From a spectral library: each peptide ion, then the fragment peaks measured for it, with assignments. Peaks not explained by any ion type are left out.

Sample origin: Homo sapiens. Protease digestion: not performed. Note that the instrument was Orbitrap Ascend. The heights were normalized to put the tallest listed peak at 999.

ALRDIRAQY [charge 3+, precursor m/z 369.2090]
136.0758 793 immonium Y
157.1337 130 a2
182.0815 183 y1
293.1133 48 y2-17
341.2301 62 b3
385.2193 116 int. LRD
456.2569 467 b4
469.2891 90 int. IRAQ
520.2523 153 y4-17
633.3373 148 y5-17
725.4426 782 b6
768.4836 293 a7
796.4814 200 b7
896.5430 977 a8
904.4648 426 y7-17
907.5112 77 b8-17
924.5384 786 b8
1017.5486 999 y8-17
1034.5704 94 y8
Estimated confidence: near certain

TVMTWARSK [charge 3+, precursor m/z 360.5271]
159.0917 193 immonium W
173.1286 999 a2
324.1863 123 y5^2
374.7084 115 y6^2
440.2292 77 y7^2
461.2827 404 y4
647.3611 732 y5
730.4037 74 y6-18
748.4107 733 y6
Estimated confidence: near certain

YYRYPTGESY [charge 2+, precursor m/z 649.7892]
136.0759 310 immonium Y
159.0765 12 int. TG
171.1130 12 int. PT-28
182.0815 266 y1
187.0712 23 int. GE
199.1079 12 int. PT
251.1031 51 y2-18
256.0938 16 int. GES-18
269.1136 381 y2
274.1042 26 int. GES
299.1395 113 a2
327.1342 17 b2
380.1456 12 y3-18
385.1736 17 int. PTGE
437.1670 25 y4-18
455.2408 11 a3
466.2095 15 b3-17
483.2357 141 b3
506.7319 12 b8-18^2
618.3069 37 a4
635.2669 18 y6-18
646.2986 108 b4
653.2786 57 y6
743.3530 25 b5
816.3356 21 y7
826.3900 47 b6-18
844.4003 189 b6
873.4279 29 a7
883.4147 15 b7-18
901.4216 197 b7
954.4344 88 y8-18
972.4434 197 y8
1002.4691 288 a8
1012.4521 12 b8-18
1030.4642 999 b8
1089.5002 144 a9
1099.4882 193 b9-18
1117.4967 425 b9
1135.5087 104 y9
Estimated confidence: near certain

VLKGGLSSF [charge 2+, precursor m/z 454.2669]
120.0809 878 immonium F
147.0765 35 int. SS-28
166.0865 739 y1
171.1133 23 int. GL
175.0717 33 int. SS
185.1651 469 a2
213.1600 110 b2
235.1067 43 y2-18
253.1185 354 y2
315.1672 45 int. GGLS
340.1516 27 y3
356.2293 101 int. LKGG
540.3913 52 a6
568.3832 135 b6
627.4195 33 a7
637.4038 65 b7-18
655.4135 161 b7
677.3595 84 y7-18
695.3738 999 y7
724.4355 124 b8-18
742.4466 209 b8
808.4561 488 y8
Estimated confidence: near certain

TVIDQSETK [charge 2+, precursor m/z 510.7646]
129.1022 223 y1-18
130.0862 95 y1-17
147.1133 54 y1
173.1285 658 a2
201.1235 152 b2
248.1608 29 y2
410.7045 45 y7^2
464.2352 53 y4
592.2917 46 y5
707.3200 209 y6
820.4045 999 y7
Estimated confidence: near certain